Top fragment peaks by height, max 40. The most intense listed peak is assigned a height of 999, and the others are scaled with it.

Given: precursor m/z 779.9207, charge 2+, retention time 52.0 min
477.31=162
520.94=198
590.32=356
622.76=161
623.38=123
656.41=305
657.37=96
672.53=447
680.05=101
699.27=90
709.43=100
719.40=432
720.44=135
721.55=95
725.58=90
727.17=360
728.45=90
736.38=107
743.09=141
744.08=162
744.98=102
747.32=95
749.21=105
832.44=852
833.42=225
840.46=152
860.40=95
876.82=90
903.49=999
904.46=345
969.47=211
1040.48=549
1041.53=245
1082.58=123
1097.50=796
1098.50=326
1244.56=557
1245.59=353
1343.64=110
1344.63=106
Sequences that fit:
  SKVFGHALEISNTR (99%)
Modified residues: none
Formula: C68H111N21O21
Theoretical neutral mass: 1557.8263 Da
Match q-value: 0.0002
From protein: Interference hedgehog (ihog, Q9VM64)
Location: 308-321
Protein's organism: Drosophila melanogaster
Observed mass: 1557.827 Da
Order taken from the database: S11-R14
Peak annotations: y4 (477.31), y5 (590.32), y6 (719.40), y7 (832.44), y8 (903.49), y9 (1040.48), y9(2+) (520.94), y10 (1097.50), y11 (1244.56), y11(2+) (622.76), y12 (1343.64), y12(2+) (672.53), y13(2+) (736.38), b6 (656.41), b8 (840.46), b9 (969.47), b10 (1082.58), b7-18 (709.43), b6 13C (657.37), y6 13C (720.44), y7 13C (833.42), y8 13C (904.46), y9 13C (1041.53), y10 13C (1098.50), y11 13C (1245.59), y12 13C (1344.63)

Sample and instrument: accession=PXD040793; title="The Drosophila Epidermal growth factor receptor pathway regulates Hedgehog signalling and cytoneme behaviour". This sample is of Drosophila melanogaster origin. Cleaved with trypsin. Instrument = LTQ Orbitrap Velos; fragmentation = CID. Low-resolution MS/MS; allow 0.5 m/z on fragment masses.